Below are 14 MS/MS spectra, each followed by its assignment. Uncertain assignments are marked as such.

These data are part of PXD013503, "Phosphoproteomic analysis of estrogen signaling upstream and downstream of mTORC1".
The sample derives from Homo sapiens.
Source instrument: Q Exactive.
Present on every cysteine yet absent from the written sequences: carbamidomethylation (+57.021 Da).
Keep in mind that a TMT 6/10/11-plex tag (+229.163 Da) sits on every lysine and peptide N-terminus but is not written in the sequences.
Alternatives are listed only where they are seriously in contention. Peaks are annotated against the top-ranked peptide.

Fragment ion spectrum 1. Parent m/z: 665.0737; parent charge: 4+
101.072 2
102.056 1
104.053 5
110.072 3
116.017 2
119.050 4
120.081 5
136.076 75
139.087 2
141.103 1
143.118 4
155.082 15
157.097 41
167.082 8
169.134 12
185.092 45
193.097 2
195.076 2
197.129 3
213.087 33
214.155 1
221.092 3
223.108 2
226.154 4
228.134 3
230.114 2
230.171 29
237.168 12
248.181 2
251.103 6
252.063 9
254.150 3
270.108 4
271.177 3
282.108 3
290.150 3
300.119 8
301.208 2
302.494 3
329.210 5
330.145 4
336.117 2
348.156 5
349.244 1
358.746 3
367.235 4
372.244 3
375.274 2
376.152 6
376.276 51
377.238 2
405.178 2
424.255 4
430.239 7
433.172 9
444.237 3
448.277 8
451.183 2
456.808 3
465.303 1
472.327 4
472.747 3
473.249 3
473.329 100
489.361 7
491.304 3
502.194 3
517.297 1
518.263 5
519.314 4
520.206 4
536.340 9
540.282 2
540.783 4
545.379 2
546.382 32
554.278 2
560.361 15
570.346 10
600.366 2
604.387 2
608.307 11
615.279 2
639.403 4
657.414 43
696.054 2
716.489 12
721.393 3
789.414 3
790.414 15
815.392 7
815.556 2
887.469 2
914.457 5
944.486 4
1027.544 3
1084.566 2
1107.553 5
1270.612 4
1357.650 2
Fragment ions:
376.276 y1 +K
473.329 y2 +P
237.168 y2++
560.361 y3 +S
657.414 y4 +P
329.210 y4++
377.238 b1 +F
448.277 b2 +A
608.307 b3 +C
721.393 b4 +L
639.403 y4-H2O
790.414 b5-H3PO4
887.469 b6-H3PO4
944.486 b7-H3PO4
1107.553 b8-H3PO4
1270.612 b9-H3PO4
1357.650 b10-H3PO4
349.244 a1
155.082 int. PG
157.097 int. SP-CO
167.082 int. SP-H2O
185.092 int. SP
193.097 int. GY-CO
213.087 int. PD
221.092 int. GY
223.108 int. YS-CO
251.103 int. YS
282.108 int. SPD-H2O
300.119 int. SPD
330.145 int. YSP-H2O
336.117 int. DYG
348.156 int. YSP
376.152 int. PDY
433.172 int. PDYG
120.081 imm(F)
136.076 imm(Y)
230.171 intact tag
Candidate peptides: {"FACLS[+79.9663]PGYYSPDYGLPSPK": "99%"}
Chemical formula: C115[13C]8H180N23[15N]2O36PS | Theoretical neutral mass: 2656.2690 Da

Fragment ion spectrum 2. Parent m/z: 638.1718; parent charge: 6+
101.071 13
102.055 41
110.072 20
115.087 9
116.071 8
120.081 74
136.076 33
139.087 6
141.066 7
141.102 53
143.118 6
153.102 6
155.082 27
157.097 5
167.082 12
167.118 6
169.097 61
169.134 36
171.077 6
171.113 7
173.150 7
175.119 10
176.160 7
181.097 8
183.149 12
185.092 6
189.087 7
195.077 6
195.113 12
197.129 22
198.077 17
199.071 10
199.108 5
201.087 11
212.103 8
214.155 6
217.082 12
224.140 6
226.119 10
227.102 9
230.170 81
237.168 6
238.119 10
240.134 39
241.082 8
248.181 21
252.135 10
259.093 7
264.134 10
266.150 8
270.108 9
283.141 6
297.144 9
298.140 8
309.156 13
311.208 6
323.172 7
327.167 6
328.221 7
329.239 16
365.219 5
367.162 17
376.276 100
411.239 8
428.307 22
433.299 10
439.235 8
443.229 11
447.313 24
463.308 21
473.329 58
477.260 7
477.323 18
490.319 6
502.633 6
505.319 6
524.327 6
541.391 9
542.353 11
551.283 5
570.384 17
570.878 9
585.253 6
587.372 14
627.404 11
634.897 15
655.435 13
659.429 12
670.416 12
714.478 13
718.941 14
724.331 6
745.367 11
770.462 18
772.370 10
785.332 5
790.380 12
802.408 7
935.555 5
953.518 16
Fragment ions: none made
Candidate peptides: no peptide assigned

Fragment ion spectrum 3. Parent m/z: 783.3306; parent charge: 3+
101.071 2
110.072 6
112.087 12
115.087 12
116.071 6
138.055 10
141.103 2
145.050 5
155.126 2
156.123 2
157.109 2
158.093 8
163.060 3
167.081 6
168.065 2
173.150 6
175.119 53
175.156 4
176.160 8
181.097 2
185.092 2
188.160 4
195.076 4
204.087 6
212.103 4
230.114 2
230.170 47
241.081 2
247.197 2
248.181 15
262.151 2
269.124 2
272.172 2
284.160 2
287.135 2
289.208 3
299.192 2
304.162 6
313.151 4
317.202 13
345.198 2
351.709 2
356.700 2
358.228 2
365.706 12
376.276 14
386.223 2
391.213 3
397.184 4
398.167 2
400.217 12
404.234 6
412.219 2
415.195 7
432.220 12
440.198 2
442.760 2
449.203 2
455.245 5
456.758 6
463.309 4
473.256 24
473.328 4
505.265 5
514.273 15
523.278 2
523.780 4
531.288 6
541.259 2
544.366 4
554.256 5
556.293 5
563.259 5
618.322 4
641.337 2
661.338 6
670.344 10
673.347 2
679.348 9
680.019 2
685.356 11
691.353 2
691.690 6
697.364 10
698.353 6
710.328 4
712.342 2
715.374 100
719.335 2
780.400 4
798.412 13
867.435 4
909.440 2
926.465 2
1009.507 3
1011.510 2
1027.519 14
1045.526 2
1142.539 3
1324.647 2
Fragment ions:
175.119 y1 +R
304.162 y2 +E
432.220 y3 +Q
531.288 y4 +V
618.322 y5 +S
715.374 y6 +P
317.202 b1 +S
404.234 b2 +S
157.109 y1-H2O
158.093 y1-NH3
287.135 y2-NH3
415.195 y3-NH3
697.364 y6-H2O
698.353 y6-NH3
798.412 y7-H3PO4
926.465 y8-H3PO4
1027.519 y9-H3PO4
1142.539 y10-H3PO4
386.223 b2-H2O
473.256 b3-H3PO4
365.706 b5-H3PO4++
449.203 b6-H3PO4++
289.208 a1
167.081 int. PS-H2O
185.092 int. PS
212.103 int. TQ-H2O
230.114 int. TQ
284.160 int. PSV
412.219 int. PSVQ
541.259 int. PSVQE
101.071 imm(Q)
112.087 imm(R-NH3)
230.170 intact tag
Candidate peptides: {"SSS[+79.9663]TRS[+79.9663]IDTQT[+79.9663]PSVQER": "70%", "SSST[+79.9663]RS[+79.9663]IDTQT[+79.9663]PSVQER": "20%"}
Same sequence; the site is what is uncertain.

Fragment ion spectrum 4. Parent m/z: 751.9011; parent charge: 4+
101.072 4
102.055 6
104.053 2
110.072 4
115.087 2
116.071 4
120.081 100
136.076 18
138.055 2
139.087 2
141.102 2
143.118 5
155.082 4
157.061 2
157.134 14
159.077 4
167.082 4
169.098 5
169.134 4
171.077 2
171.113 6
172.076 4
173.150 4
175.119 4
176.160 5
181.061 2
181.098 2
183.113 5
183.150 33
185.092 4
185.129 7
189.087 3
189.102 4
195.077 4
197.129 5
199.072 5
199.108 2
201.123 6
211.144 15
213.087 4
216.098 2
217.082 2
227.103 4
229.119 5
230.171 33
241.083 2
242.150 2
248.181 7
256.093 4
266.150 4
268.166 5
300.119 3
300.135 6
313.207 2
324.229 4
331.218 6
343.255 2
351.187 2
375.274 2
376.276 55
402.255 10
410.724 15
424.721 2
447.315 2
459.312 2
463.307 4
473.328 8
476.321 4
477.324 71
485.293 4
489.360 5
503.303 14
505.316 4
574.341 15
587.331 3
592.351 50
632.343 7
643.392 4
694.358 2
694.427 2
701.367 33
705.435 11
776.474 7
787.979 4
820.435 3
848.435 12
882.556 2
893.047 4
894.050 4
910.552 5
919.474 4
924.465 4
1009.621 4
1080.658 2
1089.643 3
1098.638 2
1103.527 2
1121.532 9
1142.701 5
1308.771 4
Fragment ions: none made
Candidate peptides: none found

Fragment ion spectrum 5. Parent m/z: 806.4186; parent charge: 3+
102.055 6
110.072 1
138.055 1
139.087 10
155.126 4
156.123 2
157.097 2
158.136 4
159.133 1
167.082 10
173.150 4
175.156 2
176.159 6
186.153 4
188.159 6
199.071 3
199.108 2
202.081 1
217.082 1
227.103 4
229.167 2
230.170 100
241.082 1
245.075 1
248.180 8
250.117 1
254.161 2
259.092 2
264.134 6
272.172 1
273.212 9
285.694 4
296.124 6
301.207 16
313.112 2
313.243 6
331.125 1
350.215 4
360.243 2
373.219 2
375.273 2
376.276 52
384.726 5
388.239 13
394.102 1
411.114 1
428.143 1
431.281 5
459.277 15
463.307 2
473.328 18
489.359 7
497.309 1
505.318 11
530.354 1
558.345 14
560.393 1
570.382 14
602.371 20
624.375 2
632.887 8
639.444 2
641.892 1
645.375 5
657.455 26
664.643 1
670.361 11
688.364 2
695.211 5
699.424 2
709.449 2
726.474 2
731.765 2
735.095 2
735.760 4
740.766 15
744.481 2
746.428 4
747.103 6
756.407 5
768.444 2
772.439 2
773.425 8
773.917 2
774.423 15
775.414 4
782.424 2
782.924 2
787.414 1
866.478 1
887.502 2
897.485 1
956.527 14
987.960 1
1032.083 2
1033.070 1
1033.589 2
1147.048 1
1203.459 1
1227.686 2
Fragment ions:
376.276 y1 +K
489.359 y2 +L
560.393 y3 +A
657.455 y4 +P
301.207 b1 +A
388.239 b2 +S
459.277 b3 +A
558.345 b4 +V
645.375 b5 +S
774.423 b6 +E
887.502 b7 +L
639.444 y4-H2O
726.474 y5-H3PO4
632.887 y9-H3PO4++
756.407 b6-H2O
956.527 b8-H3PO4
273.212 a1
360.243 a2
431.281 a3
530.354 a4
746.428 a6
773.425 parent-H3PO4+++
102.055 imm(E)
230.170 intact tag
775.414 b6 isotope
Candidate peptides: {"ASAVSELS[+79.9663]PRERS[+79.9663]PALK picked at isotope +1": "99%"}
Chemical formula: C92[13C]8H174N26[15N]2O36P2 | Theoretical neutral mass: 2415.2330 Da

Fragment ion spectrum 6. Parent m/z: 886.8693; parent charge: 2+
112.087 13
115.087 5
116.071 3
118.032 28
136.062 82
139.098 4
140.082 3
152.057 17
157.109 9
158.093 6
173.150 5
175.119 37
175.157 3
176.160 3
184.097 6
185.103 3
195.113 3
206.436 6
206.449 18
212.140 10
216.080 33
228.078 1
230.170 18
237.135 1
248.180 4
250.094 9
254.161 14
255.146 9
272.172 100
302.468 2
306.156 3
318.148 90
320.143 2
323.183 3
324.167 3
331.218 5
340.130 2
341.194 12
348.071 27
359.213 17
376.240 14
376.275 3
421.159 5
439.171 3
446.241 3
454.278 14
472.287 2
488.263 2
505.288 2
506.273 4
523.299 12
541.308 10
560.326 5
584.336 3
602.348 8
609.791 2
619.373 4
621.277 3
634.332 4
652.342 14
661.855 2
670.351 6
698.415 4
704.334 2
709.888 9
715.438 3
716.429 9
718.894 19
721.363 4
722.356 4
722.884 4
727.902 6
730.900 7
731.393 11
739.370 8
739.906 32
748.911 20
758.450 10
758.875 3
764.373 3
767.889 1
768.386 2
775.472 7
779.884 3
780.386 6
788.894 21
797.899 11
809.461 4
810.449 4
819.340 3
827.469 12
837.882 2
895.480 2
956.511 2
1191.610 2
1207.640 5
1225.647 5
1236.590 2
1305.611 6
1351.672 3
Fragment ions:
175.119 y1 +R
272.172 y2 +P
439.171 y3 +S[+79.9663]
359.213 b1 +E
446.241 b2 +S
602.348 b3 +R
758.450 b4 +R
157.109 y1-H2O
158.093 y1-NH3
254.161 y2-H2O
255.146 y2-NH3
341.194 y3-H3PO4
421.159 y3-H2O
454.278 y4-H3PO4
621.277 y5-H3PO4
584.336 b3-H2O
827.469 b5-H3PO4
956.511 b6-H3PO4
1236.590 b8-H3PO4
331.218 a1
837.882 parent-H3PO4++
112.087 imm(R-NH3)
230.170 intact tag
Candidate peptides: {"ESRRS[+79.9663]ES[+79.9663]LS[+79.9663]PR": "95%"}
Chemical formula: C59[13C]4H113N21[15N]O31P3 | Theoretical neutral mass: 1771.7260 Da

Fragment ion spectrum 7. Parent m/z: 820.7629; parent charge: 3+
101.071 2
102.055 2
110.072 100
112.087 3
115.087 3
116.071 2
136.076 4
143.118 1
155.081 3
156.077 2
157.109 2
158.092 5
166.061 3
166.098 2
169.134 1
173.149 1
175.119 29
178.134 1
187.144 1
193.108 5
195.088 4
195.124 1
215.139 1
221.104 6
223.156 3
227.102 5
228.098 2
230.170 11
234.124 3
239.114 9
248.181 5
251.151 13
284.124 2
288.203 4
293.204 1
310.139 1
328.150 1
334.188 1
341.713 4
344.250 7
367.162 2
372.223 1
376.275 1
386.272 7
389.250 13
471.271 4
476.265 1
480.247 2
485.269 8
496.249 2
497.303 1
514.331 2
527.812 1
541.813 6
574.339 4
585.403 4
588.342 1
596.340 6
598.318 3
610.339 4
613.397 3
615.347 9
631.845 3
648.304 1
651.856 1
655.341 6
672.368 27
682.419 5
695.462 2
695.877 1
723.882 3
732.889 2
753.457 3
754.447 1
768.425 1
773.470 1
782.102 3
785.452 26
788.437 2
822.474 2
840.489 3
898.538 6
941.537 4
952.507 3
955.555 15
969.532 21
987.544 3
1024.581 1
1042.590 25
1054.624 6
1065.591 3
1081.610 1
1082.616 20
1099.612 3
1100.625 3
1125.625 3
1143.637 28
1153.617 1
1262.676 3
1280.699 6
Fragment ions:
175.119 y1 +R
288.203 y2 +L
389.250 y3 +T
615.347 y5 +PE
672.368 y6 +G
785.452 y7 +L
898.538 y8 +I
955.555 y9 +G
1042.590 y10 +S
1143.637 y11 +T
1280.699 y12 +H
386.272 b1 +R
514.331 b2 +Q
613.397 b3 +V
157.109 y1-H2O
158.092 y1-NH3
372.223 y3-NH3
598.318 y5-NH3
655.341 y6-NH3
768.425 y7-NH3
1024.581 y10-H2O
1125.625 y11-H2O
1262.676 y12-H2O
631.845 y12-H2O++
497.303 b2-NH3
682.419 b4-H3PO4
341.713 b4-H3PO4++
753.457 b5-H3PO4
840.489 b6-H3PO4
969.532 b7-H3PO4
485.269 b7-H3PO4++
1082.616 b8-H3PO4
541.813 b8-H3PO4++
610.339 b9-H3PO4++
732.889 b12-H3PO4++
987.544 b17-H3PO4++
585.403 a3
155.081 int. GP
187.144 int. TL-CO
215.139 int. TL
221.104 int. HT-H2O
223.156 int. LH-CO
227.102 int. PE
239.114 int. HT
251.151 int. LH
284.124 int. GPE
310.139 int. PET-H2O
328.150 int. PET
101.071 imm(Q)
102.055 imm(E)
110.072 imm(H)
112.087 imm(R-NH3)
230.170 intact tag
754.447 b5-H3PO4 isotope
Candidate peptides: {"RQVS[+79.9663]ASELHTSGILGPETLR": "95%", "RQVSAS[+79.9663]ELHTSGILGPETLR": "5%"}
Same sequence; the site is what is uncertain.
Chemical formula: C99[13C]4H176N30[15N]O36P | Theoretical neutral mass: 2459.2736 Da

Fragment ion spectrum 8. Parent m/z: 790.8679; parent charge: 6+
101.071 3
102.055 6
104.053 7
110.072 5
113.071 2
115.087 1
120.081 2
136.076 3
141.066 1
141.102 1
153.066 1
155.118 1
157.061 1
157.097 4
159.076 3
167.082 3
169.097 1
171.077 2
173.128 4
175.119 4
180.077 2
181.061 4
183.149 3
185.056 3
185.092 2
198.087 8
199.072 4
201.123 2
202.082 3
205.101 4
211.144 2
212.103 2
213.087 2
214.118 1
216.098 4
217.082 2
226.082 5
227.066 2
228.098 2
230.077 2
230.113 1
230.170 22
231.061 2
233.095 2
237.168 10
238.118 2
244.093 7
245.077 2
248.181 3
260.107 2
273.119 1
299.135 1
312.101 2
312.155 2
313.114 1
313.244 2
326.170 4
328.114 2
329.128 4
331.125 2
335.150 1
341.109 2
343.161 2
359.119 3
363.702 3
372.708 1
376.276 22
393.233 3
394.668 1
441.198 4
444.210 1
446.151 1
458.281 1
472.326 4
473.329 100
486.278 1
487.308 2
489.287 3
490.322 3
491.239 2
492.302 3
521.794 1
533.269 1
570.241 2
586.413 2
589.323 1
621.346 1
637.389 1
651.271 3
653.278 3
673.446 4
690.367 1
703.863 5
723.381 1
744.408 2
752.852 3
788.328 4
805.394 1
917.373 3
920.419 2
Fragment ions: none made
Candidate peptides: no reliable match

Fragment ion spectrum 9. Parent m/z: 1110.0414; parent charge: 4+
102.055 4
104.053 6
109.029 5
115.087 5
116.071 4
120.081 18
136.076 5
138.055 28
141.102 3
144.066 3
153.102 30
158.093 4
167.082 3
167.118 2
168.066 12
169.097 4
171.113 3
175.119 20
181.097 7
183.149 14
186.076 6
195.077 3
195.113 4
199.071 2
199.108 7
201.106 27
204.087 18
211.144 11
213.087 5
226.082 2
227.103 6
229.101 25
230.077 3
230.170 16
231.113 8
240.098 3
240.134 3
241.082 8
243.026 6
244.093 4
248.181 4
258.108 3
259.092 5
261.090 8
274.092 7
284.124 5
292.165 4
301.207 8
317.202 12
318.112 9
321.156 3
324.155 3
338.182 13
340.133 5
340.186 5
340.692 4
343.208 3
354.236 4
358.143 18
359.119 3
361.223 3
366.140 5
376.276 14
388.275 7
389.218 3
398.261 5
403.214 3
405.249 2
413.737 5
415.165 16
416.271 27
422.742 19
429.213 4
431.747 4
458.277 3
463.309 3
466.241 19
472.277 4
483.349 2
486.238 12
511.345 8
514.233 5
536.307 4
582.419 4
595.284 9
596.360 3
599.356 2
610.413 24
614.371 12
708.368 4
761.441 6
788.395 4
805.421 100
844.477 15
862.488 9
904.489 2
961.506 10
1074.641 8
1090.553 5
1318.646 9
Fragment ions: none made
Candidate peptides: unidentified

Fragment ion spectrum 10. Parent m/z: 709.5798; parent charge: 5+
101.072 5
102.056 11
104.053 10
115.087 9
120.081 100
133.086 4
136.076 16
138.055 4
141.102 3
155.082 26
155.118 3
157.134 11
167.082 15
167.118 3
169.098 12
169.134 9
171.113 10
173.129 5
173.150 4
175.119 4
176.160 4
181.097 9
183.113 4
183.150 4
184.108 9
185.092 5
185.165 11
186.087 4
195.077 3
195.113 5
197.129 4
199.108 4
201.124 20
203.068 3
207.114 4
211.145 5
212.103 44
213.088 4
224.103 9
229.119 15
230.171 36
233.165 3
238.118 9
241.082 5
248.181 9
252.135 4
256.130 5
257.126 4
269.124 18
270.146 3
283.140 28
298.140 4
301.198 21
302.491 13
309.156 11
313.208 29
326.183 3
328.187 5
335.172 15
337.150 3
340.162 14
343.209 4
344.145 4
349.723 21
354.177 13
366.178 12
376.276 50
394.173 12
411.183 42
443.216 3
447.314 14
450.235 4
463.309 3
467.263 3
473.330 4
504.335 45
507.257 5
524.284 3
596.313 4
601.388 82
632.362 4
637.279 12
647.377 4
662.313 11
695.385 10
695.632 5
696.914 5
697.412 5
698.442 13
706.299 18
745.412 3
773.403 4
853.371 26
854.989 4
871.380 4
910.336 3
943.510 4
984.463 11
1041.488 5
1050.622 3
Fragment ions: none made
Candidate peptides: unknown

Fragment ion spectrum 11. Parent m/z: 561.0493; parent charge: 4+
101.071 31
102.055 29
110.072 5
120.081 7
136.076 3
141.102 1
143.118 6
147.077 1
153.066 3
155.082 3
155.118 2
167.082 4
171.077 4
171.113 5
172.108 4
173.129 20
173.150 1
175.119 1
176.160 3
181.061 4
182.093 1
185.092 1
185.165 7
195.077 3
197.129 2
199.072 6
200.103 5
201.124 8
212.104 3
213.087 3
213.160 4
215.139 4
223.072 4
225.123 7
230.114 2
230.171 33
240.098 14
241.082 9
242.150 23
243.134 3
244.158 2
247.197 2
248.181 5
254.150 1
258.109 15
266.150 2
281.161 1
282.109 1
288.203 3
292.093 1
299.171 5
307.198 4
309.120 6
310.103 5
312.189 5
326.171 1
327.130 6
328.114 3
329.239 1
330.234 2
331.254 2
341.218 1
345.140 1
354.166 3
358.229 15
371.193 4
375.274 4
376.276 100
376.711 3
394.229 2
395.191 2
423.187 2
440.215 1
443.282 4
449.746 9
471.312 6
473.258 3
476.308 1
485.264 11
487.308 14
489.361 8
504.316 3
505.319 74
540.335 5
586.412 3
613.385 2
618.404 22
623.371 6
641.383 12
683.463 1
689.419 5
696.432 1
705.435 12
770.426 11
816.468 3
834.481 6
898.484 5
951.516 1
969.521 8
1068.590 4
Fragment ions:
376.276 y1 +K
505.319 y2 +E
618.404 y3 +L
705.435 y4 +S
834.481 y5 +E
623.371 y9++
358.229 b1 +Q
471.312 b2 +L
487.308 y2-H2O
244.158 y2-H2O++
816.468 y5-H2O
473.258 y6-NH3++
540.335 b3-H3PO4
641.383 b4-H3PO4
770.426 b5-H3PO4
898.484 b6-H3PO4
969.521 b7-H3PO4
1068.590 b8-H3PO4
330.234 a1
143.118 int. AV-CO
171.113 int. AV
172.108 int. QA-CO
173.129 int. SL-CO
185.165 int. VL-CO
200.103 int. QA
201.124 int. SL
213.160 int. VL
215.139 int. LE-CO
225.123 int. LE-H2O
230.114 int. EQ-CO
240.098 int. EQ-H2O
242.150 int. LQ
243.134 int. LE
258.109 int. EQ
299.171 int. QAV
327.130 int. QES-H2O
341.218 int. VLQ
345.140 int. QES
371.193 int. LQE
101.071 imm(Q)
102.055 imm(E)
230.171 intact tag
Candidate peptides: {"QLS[+79.9663]TEQAVLQESLEK": "85%", "QLST[+79.9663]EQAVLQESLEK": "15%"}
Same sequence; the site is what is uncertain.
Chemical formula: C88[13C]8H164N21[15N]2O35P | Theoretical neutral mass: 2240.1707 Da

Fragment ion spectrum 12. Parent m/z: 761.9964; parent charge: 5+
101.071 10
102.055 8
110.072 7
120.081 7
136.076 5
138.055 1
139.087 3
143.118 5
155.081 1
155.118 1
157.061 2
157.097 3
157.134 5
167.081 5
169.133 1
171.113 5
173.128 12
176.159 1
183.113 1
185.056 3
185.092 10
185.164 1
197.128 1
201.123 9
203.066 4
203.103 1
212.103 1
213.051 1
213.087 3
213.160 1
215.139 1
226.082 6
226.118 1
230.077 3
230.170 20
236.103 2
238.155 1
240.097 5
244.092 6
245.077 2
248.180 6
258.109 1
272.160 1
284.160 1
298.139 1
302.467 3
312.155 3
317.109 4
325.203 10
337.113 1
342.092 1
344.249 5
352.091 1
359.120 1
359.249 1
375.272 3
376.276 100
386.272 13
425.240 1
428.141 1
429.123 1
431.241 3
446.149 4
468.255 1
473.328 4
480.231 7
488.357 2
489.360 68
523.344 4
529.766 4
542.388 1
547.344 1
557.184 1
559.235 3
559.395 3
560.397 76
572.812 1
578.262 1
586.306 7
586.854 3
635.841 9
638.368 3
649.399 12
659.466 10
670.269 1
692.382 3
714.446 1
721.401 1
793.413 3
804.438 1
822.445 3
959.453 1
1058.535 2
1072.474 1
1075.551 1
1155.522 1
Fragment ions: none made
Candidate peptides: not identified

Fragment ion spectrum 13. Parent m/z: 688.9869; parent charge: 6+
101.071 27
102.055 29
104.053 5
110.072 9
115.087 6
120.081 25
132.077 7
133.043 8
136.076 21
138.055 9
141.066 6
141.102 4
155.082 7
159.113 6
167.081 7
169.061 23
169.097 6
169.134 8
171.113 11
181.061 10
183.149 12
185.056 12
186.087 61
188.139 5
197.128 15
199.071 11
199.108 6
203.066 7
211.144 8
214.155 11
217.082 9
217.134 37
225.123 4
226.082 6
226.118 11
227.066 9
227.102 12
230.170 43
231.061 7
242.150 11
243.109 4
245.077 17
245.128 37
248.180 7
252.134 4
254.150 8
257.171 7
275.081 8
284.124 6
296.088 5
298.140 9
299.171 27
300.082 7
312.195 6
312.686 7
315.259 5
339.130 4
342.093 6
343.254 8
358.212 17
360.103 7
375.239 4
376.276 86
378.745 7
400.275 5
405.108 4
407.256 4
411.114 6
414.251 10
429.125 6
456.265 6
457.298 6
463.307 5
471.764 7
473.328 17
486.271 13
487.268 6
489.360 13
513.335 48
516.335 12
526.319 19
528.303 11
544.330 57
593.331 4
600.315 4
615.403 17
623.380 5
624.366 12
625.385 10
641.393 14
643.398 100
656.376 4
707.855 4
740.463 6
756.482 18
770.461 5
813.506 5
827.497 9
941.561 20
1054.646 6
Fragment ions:
376.276 y1 +K
513.335 y2 +H
257.171 y2++
641.393 y3 +Q
740.463 y4 +V
827.497 y5 +S
414.251 y5++
471.764 y6++ +D
528.303 y7++ +L
707.855 y10++ +DDE
343.254 b1 +L
400.275 b2 +G
457.298 b3 +G
544.330 b4 +S
643.398 b5 +V
756.482 b6 +L
813.506 b7 +G
941.561 b8 +Q
1054.646 b9 +I
623.380 y3-H2O
624.366 y3-NH3
312.686 y3-NH3++
526.319 b4-H2O
625.385 b5-H2O
315.259 a1
516.335 a4
615.403 a5
299.171 int. LGQ
342.093 int. DED-H2O
358.212 int. IPF
360.103 int. DED
405.108 int. CED
486.271 int. QIPF
600.315 int. PFLQN
101.071 imm(Q)
102.055 imm(E)
110.072 imm(H)
120.081 imm(F)
133.043 imm(C(cam))
230.170 intact tag
487.268 int. QIPF isotope
Candidate peptides: {"LGGSVLGQIPFLQNCEDEDS[+79.9663]DEDDELDSVQHK picked at isotope +2": "95%"}
Chemical formula: C165[13C]8H271N42[15N]2O68PS | Theoretical neutral mass: 4125.8768 Da

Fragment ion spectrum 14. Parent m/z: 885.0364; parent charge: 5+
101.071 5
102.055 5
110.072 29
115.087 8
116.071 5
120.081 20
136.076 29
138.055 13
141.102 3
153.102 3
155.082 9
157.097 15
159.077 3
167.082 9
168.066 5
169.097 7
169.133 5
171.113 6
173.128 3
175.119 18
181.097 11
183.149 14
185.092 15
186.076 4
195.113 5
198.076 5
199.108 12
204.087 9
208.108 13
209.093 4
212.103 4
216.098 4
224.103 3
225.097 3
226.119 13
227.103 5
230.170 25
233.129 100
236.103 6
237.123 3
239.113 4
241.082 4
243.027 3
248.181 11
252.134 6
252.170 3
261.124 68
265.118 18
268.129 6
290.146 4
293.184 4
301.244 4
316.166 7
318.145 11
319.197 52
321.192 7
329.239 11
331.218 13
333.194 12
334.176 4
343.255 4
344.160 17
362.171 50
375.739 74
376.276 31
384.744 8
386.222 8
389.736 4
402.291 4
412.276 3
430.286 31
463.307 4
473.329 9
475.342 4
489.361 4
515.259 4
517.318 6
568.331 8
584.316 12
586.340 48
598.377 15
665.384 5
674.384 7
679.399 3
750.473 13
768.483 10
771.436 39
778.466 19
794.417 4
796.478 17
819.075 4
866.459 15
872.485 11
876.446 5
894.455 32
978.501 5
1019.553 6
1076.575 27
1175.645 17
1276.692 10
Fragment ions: none made
Candidate peptides: no reliable match